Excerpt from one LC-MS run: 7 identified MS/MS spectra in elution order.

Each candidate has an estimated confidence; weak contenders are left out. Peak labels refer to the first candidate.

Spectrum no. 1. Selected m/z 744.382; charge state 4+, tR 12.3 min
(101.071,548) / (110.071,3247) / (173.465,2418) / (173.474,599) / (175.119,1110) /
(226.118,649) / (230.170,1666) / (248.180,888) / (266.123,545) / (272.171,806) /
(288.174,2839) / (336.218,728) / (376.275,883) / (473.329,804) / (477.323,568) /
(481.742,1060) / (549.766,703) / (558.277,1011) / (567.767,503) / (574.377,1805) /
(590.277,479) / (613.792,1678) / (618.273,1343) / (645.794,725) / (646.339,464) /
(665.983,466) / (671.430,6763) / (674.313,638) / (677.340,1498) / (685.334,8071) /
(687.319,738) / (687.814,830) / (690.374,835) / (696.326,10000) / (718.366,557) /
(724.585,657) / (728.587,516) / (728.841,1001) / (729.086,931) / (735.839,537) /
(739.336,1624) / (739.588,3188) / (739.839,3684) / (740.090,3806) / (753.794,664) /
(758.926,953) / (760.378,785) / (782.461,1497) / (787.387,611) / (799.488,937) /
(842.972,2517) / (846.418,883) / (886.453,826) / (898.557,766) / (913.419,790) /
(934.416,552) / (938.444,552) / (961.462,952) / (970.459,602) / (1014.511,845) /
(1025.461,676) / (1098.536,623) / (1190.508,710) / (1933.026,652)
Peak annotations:
101.071,imm. Q
110.071,imm. H
230.170,intact tag
336.218,y4^2+
376.275,y1
477.323,y2
574.377,y3
645.794,b9^2+
671.430,y4
718.366,internal PQQQHV
758.926,y11^2+
782.461,y5-NH3
799.488,y5
842.972,y13^2+
898.557,y6
961.462,b7-CH4SO
970.459,b15^2+
1025.461,b7
1933.026,y15-NH3
Possible sequences:
* (tmt)-QM(ox)GM(ox)TSQHQPAPQQQHVQPPTK(tmt) [fairly high, 90%]

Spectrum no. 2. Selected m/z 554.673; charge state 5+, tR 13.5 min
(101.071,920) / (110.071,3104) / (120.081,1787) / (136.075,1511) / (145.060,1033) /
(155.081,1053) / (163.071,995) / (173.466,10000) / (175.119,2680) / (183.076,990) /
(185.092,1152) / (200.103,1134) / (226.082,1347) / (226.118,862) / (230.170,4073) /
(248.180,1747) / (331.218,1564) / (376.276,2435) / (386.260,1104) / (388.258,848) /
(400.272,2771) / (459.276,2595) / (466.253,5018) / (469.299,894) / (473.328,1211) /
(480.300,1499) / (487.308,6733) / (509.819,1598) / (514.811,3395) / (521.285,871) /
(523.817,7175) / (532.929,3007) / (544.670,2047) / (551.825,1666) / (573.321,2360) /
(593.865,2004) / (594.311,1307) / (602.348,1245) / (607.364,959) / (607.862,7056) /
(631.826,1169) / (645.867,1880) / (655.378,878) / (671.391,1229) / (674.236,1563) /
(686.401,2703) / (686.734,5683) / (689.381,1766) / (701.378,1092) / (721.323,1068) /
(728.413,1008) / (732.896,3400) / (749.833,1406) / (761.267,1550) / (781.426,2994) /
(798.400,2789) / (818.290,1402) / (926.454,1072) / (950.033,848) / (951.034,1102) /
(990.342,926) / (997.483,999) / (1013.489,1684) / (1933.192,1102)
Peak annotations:
101.071,imm. Q
110.071,imm. H
120.081,imm. F
175.119,y1
230.170,intact tag
331.218,b1
459.276,b2
466.253,y4
573.321,b3
594.311,y5
701.378,b4
798.400,y7
926.454,y8
997.483,b7-NH3
1013.489,y9
Possible sequences:
* (tmt)-TQNQNQAQDQTAAQSQGFQPGHR [fairly high, 90%]

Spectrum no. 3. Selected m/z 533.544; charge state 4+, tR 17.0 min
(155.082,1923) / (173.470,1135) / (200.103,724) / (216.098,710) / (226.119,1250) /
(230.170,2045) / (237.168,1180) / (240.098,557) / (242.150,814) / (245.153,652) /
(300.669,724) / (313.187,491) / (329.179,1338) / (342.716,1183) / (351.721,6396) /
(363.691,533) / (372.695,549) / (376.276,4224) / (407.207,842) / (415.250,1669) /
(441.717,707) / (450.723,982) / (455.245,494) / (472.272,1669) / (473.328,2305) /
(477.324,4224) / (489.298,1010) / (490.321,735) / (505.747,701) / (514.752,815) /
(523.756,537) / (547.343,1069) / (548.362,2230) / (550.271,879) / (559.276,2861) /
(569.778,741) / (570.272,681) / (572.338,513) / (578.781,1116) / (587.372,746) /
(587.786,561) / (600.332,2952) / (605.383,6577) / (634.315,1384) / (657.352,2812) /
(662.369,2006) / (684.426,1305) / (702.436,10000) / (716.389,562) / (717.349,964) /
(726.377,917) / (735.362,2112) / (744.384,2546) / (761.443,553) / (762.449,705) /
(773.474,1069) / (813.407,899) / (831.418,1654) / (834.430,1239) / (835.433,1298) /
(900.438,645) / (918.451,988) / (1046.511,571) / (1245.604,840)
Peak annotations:
155.082,internal PG
200.103,internal QA
216.098,internal SQ
226.119,internal APG
230.170,intact tag
242.150,internal GAL
313.187,internal AGAL
342.716,y5-H2O^2+
351.721,y5^2+
376.276,y1
415.250,b2
455.245,b3-NH3
472.272,b3
477.324,y2
548.362,y3
572.338,a4
587.372,y4-H2O
600.332,b4
605.383,y4
657.352,b5
684.426,y5-H2O
702.436,y5
716.389,a6
726.377,b6-H2O
744.384,b6
773.474,y6
813.407,b7-H2O
831.418,b7
900.438,b8-H2O
918.451,b8
1046.511,b9
1245.604,b12
Possible sequences:
* (tmt)-GQGQGSSSQAGALAPGATK(tmt) [high, 99%]

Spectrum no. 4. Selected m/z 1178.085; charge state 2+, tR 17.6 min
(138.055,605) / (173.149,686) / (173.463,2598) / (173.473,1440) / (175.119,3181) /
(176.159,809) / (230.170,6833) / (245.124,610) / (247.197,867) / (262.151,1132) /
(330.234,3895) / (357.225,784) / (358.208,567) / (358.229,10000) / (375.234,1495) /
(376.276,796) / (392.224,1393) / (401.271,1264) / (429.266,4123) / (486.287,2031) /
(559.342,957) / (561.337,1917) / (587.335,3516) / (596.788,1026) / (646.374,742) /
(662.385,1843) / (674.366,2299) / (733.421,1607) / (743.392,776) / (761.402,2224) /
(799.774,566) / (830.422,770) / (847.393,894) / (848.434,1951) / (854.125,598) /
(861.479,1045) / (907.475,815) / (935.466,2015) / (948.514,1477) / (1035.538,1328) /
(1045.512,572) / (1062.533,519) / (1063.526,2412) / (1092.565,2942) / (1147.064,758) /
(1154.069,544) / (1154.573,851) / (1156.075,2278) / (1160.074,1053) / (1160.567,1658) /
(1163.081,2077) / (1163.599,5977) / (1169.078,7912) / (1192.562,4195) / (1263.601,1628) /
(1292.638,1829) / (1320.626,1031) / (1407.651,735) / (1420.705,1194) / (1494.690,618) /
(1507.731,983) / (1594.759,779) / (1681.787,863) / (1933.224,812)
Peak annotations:
175.119,y1
230.170,intact tag
245.124,y2-NH3
262.151,y2
330.234,a1
357.225,y3-H2O
358.208,y3-NH3
358.229,b1
375.234,y3
401.271,a2
429.266,b2
486.287,b3
559.342,a4
561.337,y5
587.335,b4
646.374,a5
662.385,y6
674.366,b5
733.421,y7
743.392,b6-H2O
761.402,b6
830.422,b7-H2O
848.434,b7
861.479,y8
935.466,b8
948.514,y9
1035.538,y10
1045.512,b9-H2O
1063.526,b9
1092.565,y11
1163.599,y12
1169.078,prec-H2O^2+
1192.562,b10
1263.601,b11
1292.638,y13
1320.626,b12
1407.651,b13
1420.705,y14
1494.690,b14
1507.731,y15
1594.759,y16
1681.787,y17
Possible sequences:
* (tmt)-QAGTSSSSQEAGSSQATSVLSR [high, 99%]

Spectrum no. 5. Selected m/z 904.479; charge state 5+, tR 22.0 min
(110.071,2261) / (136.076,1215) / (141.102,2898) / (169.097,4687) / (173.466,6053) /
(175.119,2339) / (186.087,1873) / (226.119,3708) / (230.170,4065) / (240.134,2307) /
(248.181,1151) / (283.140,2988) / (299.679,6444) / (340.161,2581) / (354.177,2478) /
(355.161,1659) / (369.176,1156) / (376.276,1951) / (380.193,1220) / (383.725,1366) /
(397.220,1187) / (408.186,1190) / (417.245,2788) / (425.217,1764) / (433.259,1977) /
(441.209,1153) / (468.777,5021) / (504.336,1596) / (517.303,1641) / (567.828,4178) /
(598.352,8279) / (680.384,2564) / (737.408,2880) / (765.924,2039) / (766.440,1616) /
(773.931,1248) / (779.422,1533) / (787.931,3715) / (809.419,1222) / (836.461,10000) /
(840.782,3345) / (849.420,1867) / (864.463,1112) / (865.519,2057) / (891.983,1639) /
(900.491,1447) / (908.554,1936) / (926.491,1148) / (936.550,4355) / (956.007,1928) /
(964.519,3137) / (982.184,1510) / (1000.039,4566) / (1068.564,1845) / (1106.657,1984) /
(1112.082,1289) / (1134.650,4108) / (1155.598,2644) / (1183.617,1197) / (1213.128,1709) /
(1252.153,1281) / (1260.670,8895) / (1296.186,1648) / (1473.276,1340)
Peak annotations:
110.071,imm. H
141.102,internal PA-CO
169.097,internal PA
175.119,y1
186.087,internal AN
226.119,internal PQ
230.170,intact tag
240.134,internal AAP
283.140,internal PAN
299.679,b3^2+
340.161,internal PQN
354.177,internal QQP
383.725,b5^2+
417.245,y3
425.217,internal ISSH
433.259,b6^2+
441.209,internal TPQN
468.777,b7^2+
517.303,b8^2+
567.828,b9^2+
598.352,b3
680.384,b11^2+
737.408,b12^2+
766.440,b5
779.422,b13-NH3^2+
787.931,b13^2+
836.461,b14^2+
840.782,b23^3+
864.463,b24^3+
865.519,b6
891.983,y14-NH3^2+
900.491,y14^2+
908.554,a7
936.550,b7
956.007,b17-NH3^2+
964.519,b17^2+
982.184,b27^3+
1000.039,b18^2+
1068.564,y17^2+
1106.657,a9
1112.082,y18^2+
1134.650,b9
1155.598,y19^2+
1183.617,b22-NH3^2+
1252.153,b23-NH3^2+
1260.670,b23^2+
1296.186,b24^2+
Possible sequences:
* (tmt)-RPDPAVAPTPQNTPANAAPISSHAQQPGVASIK(tmt)EEDLER [high, 99%]

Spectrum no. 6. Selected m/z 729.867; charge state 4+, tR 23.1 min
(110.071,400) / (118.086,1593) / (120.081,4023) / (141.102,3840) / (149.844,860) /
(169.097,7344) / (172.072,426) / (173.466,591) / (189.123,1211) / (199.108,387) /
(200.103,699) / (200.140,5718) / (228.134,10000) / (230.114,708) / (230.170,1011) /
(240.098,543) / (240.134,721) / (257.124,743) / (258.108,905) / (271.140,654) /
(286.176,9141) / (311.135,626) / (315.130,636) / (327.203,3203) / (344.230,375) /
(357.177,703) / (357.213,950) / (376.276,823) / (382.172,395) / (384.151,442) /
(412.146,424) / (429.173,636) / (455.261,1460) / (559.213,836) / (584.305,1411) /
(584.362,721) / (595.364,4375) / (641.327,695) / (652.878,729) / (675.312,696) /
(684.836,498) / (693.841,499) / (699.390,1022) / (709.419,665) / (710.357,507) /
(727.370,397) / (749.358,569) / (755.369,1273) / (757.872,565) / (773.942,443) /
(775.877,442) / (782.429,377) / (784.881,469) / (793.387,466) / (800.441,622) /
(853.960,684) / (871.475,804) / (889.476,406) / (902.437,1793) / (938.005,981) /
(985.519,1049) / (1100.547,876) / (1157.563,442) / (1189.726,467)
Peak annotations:
230.170,intact tag
376.276,y1
595.364,y6^2+
652.878,y7^2+
709.419,y8^2+
773.942,y9^2+
853.960,y10^2+
889.476,y11^2+
938.005,y12^2+
1189.726,y6
Possible sequences:
* (ac)-ATPTAQSGNATPAC(cam)ELDPEETK(tmt)K(tmt) [fairly high, 90%]

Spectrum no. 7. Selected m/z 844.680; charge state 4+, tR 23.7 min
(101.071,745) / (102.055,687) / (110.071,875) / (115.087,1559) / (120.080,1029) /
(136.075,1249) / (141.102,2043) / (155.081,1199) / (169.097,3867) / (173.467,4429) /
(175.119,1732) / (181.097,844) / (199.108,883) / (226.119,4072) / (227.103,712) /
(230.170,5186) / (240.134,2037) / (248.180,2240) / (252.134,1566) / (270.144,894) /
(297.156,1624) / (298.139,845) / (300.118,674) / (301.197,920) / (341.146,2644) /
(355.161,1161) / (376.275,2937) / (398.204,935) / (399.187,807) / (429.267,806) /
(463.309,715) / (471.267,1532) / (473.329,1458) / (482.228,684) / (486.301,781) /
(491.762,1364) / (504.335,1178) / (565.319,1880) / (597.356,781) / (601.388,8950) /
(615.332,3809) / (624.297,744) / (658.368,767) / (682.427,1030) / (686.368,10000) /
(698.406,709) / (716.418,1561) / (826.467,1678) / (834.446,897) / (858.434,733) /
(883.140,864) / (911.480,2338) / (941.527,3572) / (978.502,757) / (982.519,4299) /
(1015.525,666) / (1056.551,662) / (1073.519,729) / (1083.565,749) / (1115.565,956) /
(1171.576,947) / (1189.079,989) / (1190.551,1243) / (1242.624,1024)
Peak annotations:
101.071,imm. Q
102.055,imm. E
141.102,internal AP-CO
155.081,internal PG
169.097,internal AP
181.097,internal PT-H2O
199.108,internal PT
226.119,internal PQ
230.170,intact tag
240.134,internal AAP
252.134,internal PAT-H2O
270.144,internal PAT
297.156,internal APQ
301.197,y3^2+
341.146,internal DPQ
376.275,y1
398.204,internal PATQ
399.187,internal PTEA
471.267,y7^2+
504.335,y2
601.388,y3
615.332,b5
686.368,b6
698.406,y4-H2O
716.418,y4
826.467,y6-H2O
911.480,b8
941.527,y7
982.519,b9
1056.551,y8
1171.576,y9
1242.624,y10
Possible sequences:
* (tmt)-DAAGAAPQAPATQPTEATAAIADDPGADPQK(tmt) [fairly high, 90%]

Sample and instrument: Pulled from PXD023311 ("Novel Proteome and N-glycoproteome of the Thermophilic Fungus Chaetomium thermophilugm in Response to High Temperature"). Taxon: Thermochaetoides thermophila. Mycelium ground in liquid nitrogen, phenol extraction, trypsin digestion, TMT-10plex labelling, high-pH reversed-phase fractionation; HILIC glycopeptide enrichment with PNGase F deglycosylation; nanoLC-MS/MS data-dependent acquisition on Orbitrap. Conditions of this sample: strain: CGMCC 3.17990; material: mycelium; medium: CCM medium; time: 3 days growth; temperature: 30, 50 and 55 °C mixed in one TMT set; fraction: 1. Proteins were proteolysed with trypsin. Fragmentation was carried out by HCD, with Q Exactive Plus as the instrument.